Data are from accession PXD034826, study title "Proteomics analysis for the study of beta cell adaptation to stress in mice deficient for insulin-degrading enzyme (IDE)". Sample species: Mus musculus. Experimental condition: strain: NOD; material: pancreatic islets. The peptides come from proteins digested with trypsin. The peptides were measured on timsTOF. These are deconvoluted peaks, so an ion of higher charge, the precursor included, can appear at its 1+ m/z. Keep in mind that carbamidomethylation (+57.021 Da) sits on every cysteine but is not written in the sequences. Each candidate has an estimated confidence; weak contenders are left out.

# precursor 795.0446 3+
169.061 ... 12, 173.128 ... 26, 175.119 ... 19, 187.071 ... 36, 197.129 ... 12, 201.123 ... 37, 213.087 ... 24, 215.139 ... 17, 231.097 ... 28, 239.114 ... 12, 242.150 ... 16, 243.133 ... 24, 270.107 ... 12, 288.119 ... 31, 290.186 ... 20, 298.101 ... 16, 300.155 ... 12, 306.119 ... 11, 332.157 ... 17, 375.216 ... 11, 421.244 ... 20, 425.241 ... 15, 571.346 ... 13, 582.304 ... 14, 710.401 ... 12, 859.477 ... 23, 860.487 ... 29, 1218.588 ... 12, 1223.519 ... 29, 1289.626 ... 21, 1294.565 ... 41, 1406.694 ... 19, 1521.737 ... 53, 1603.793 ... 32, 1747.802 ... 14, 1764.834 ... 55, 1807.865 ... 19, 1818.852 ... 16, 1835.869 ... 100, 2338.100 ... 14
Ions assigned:
332.157 → b(3)
582.304 → b(5)
710.401 → b(6)
1406.694 → b(12)
1521.737 → b(13)
1764.834 → b(15)
1835.869 → b(16)
231.097 → y(2)-18
288.119 → y(3)-18
1747.802 → b(15)-17
1818.852 → b(16)-17
1807.865 → a(16)
242.150 → internal GAL
300.155 → internal LEG
First choice: YPALHKPENQDIDWGALEGET (0.90)
Mods: none
Theoretical neutral mass: 2382.1128 Da
Error: -0.3 ppm
Matched intensity: 43%
Backbone bonds with an ion: 7 of 20
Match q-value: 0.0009
Protein: Plastin-2 (Lcp1, Q61233)
Residues: 374-394
Observed mass: 2382.112 Da
Termini: one end was not made by the enzyme